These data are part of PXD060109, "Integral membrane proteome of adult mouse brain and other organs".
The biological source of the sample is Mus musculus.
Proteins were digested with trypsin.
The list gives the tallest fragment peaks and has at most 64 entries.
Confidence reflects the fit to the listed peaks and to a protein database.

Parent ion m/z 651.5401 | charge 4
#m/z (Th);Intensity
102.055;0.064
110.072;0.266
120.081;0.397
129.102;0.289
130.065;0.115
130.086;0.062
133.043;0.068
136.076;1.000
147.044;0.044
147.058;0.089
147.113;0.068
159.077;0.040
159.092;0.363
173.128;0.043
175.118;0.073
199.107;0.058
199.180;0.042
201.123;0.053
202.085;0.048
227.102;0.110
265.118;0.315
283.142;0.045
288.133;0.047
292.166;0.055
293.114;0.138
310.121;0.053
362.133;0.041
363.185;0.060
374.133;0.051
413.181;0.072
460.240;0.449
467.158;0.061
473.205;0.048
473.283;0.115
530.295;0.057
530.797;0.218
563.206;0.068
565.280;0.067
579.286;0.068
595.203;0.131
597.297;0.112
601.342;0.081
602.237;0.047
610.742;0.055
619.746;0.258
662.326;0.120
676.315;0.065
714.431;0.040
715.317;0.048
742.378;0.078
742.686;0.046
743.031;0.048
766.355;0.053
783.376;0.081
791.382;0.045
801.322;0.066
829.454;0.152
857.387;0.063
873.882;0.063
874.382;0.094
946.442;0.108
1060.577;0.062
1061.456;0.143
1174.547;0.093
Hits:
1. YEC(pam)YKVPEWC(cam)LDYWHPSEK - 90%
Modified residues: propionamide on C3 and carbamidomethylation on C10
Mass error: +0.6 ppm
Share of listed intensity explained: 61%
Cleavages seen: 11 of 18
Protein match: NADH dehydrogenase [ubiquinone] 1 beta subcomplex subunit 9 (Ndufb9, Q9CQJ8)
Residues: 94-112
Taxon: Mus musculus
Neutral mass: 2602.131 Da
Order not shown by the fragments: Y1-E2, Y4-V6, P7-C10, S17-E18
Assignments: {"147.113": "y1", "363.185": "y3", "460.240": "y4", "597.297": "y5", "783.376": "y6", "946.442": "y7", "1061.456": "y8", "1174.547": "y9", "873.882": "y13^2", "293.114": "b2", "467.158": "b3", "857.387": "b6", "129.102": "y1-H2O", "130.086": "y1-NH3", "579.286": "y5-H2O", "766.355": "y6-NH3", "265.118": "a2", "199.107": "internal PE-CO", "227.102": "internal PE", "292.166": "internal YK", "413.181": "internal PEW", "565.280": "internal C(pam)YKV", "602.237": "internal DYWH", "801.322": "internal PEWC(cam)LD", "102.055": "E immonium", "110.072": "H immonium", "133.043": "C(cam) immonium", "136.076": "Y immonium", "159.092": "W immonium", "874.382": "y13^2 iso1"}